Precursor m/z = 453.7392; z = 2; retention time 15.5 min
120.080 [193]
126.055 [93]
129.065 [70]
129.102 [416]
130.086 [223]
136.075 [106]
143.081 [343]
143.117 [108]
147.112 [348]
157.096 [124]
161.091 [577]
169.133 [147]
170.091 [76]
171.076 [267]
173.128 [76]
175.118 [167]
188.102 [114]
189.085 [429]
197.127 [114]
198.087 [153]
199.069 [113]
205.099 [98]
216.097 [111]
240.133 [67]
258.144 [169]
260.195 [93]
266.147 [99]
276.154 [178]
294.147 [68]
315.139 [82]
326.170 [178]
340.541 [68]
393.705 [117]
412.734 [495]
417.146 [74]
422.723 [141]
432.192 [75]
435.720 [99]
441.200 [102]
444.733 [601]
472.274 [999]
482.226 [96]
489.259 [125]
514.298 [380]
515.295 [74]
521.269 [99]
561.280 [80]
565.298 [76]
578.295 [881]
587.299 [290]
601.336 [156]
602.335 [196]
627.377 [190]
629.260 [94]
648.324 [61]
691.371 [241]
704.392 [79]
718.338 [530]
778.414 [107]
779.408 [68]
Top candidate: QSIGNM[+15.9949]LK (99%)
Modifications: oxidation on M6 | Elemental formula: C37H67N11O13S | Monoisotopic mass: 905.4641 Da | Protein match: J domain-containing protein (dnj-25, A0A486WXP9) | Residues: 676-683 | Residues the ladder does not order: N5-M6
Assigned peaks: 147.112 is y1 | 260.195 is y2 | 521.269 is y4 | 578.295 is y5 | 691.371 is y6 | 778.414 is y7 | 216.097 is b2 | 129.102 is y1-H2O | 130.086 is y1-NH3 | 514.298 is y5-CH4SO | 561.280 is y5-NH3 | 627.377 is y6-CH4SO | 198.087 is b2-H2O | 199.069 is b2-NH3 | 482.226 is b5-H2O | 629.260 is b6-H2O | 188.102 is a2 | 444.733 is p-H2O²⁺ | 240.133 is int. SIG-H2O | 258.144 is int. SIG | 432.192 is int. IGNM[+15.9949]

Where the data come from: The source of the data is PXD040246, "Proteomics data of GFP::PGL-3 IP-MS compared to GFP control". The biological material was derived from Caenorhabditis elegans. Experimental condition: material: embryos; treatment: heat stress (26 °C); extract: GFP-Trap immunoprecipitation. Proteolytic enzyme: trypsin. Recorded with HCD fragmentation (instrument: Orbitrap Exploris 480).